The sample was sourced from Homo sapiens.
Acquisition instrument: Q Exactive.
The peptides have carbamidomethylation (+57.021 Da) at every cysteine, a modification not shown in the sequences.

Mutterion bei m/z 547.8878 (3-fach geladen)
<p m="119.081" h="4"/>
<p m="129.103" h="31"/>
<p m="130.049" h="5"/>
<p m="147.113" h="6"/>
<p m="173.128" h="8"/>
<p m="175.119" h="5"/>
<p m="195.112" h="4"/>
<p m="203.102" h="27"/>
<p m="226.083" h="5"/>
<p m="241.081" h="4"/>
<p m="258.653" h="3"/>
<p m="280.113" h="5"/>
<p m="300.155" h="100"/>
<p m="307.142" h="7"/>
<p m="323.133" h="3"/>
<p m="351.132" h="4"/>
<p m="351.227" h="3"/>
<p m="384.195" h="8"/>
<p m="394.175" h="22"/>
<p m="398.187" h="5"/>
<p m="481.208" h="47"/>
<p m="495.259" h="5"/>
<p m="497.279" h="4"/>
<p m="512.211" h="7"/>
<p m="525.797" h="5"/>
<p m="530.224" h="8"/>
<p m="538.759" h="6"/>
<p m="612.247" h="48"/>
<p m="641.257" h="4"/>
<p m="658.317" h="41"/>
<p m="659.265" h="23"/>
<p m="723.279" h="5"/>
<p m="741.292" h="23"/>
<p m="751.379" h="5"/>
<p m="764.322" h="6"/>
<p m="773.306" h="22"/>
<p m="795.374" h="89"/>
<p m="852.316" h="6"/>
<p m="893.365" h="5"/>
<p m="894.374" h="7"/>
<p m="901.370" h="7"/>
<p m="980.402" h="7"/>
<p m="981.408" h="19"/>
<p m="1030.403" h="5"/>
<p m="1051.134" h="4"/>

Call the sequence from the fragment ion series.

Precursor m/z 547.8878, charge 3+, neutral mass 1640.642 Da.

y ions in order from the C-terminus, measured from water plus a proton (19.018):
y1 147.113: +128.095 = K
y2 307.142: +160.029 = C(+57.02)
y3 394.175: +87.033 = S
y4 481.208: +87.033 = S
y5 612.247: +131.039 = M
y6 741.292: +129.045 = E
What remains between the final y ion and the whole peptide (MH+)? 900.36 = residues not identified by this step

The b series is read from the N-terminus and starts from a proton (1.007):
b? 530.224: +529.217 = residues not identified by this step
b? 659.265: +129.041 = E
b? 773.306: +114.041 = N
b? 901.370: +128.064 = Q
b? 1030.403: +129.033 = E

Putting the steps together: <529.217>ENQEMSSCK. This is not a full sequence.

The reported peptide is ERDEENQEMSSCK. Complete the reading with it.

529.217: ERDE, 529.213 by calculation
Peptide mass: 1640.641 Da (calculated).

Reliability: very strong
Fragment annotation:
m/z 129.103: y1-H2O
m/z 147.113: y1
m/z 307.142: y2
m/z 394.175: y3
m/z 481.208: y4
m/z 512.211: b4-H2O
m/z 530.224: b4
m/z 612.247: y5
m/z 641.257: b5-H2O
m/z 659.265: b5
m/z 723.279: y6-H2O
m/z 741.292: y6
m/z 773.306: b6
m/z 852.316: y7-NH3
m/z 901.370: b7
m/z 1030.403: b8